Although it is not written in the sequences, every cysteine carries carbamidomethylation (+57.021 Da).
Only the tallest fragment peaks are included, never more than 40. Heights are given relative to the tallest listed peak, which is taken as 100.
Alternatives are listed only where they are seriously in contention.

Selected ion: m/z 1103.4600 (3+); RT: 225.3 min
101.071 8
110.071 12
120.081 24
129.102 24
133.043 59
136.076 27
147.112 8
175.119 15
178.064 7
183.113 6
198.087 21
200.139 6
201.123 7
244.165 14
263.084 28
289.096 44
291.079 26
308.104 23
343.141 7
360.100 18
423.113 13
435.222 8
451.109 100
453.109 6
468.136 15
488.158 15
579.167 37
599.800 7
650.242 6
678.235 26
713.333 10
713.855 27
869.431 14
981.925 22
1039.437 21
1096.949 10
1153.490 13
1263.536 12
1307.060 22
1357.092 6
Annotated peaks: 175.119 = y1+, 713.333 = y5+, 869.431 = y6+, 435.222 = y6++, 599.800 = y9++, 713.855 = y11++, 981.925 = y15++, 1039.437 = y16++, 1096.949 = y17++, 1153.490 = y18++, 1263.536 = y20++, 1307.060 = y21++, 308.104 = b2+, 468.136 = b3+, 579.167 = b4-NH3+, 678.235 = b5-NH3+, 133.043 = a1+, 289.096 = internal CQ, 101.071 = immonium Q, 120.081 = immonium F, 136.076 = immonium Y
Suggested sequence: CFCQVSGYLDDCTCDVETIDRFNNYR via the M+1 peak
Confidence: probable
Next best: none close
Modified residues: only the fixed ones | Molecular formula: C137H203N39O49S4 | Monoisotopic mass: 3306.3475 Da | Protein match: ERO1-like protein alpha (ERO1A, Q96HE7) | Location: 35-60 | Protein's organism: Homo sapiens | Measured neutral mass: 3307.358 Da (M+1 peak) | Order taken from the database: C1-F2, Q4-V5, G7-Y8, C12-D15, V16-E17, T18-D20, F22-Y25

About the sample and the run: The origin of the sample is Homo sapiens. Experimental condition: material: primary fibroblasts; treatment: interleukin 1-beta; extract: cytoplasmic fraction; method: Q Exactive, data-dependent, label-free. The peptides come from proteins digested with trypsin. Frag. method: HCD.